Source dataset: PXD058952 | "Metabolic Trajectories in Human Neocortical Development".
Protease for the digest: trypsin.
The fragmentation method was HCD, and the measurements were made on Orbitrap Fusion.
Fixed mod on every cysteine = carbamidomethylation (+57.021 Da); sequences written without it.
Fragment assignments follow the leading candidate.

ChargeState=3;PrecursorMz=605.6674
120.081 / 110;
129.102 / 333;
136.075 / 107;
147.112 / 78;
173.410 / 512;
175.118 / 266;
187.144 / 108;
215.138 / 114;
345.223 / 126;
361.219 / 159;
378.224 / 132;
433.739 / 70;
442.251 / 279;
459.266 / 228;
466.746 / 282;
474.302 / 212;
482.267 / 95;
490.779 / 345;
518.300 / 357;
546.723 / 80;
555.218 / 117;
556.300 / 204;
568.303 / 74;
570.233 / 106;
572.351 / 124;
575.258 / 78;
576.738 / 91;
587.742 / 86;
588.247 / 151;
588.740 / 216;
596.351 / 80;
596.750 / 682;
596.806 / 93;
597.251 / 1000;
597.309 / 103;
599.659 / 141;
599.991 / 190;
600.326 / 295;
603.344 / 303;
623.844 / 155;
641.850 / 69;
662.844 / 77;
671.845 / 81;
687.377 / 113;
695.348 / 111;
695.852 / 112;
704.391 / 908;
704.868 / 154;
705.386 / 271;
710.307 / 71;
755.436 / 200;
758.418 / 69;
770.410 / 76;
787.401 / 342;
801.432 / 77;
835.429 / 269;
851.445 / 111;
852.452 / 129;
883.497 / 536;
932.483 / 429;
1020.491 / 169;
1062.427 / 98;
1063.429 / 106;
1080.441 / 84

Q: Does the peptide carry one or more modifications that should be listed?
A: Negative.

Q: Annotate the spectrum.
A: y1 +R at 175.118; y3 +VS at 361.219; y4 +I at 474.302; y5 +E at 603.344; y6 +T at 704.391; y7 +M at 835.429; y8 +P at 932.483; y8^2+ at 466.746; y13^2+ at 787.401; y14^2+ +K at 851.445; b6 at 755.436; b6^2+ at 378.224; b7 +Q at 883.497; b7^2+ at 442.251; b8^2+ +P at 490.779; b9^2+ +M at 556.300; b7-17^2+ at 433.739; b8-17^2+ at 482.267; precursor-18^3+ at 599.659; precursor-17^3+ at 599.991; precursor-17^3+ isotope at 600.326

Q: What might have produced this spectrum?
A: LKERLDQPMTEIVSR (0.99)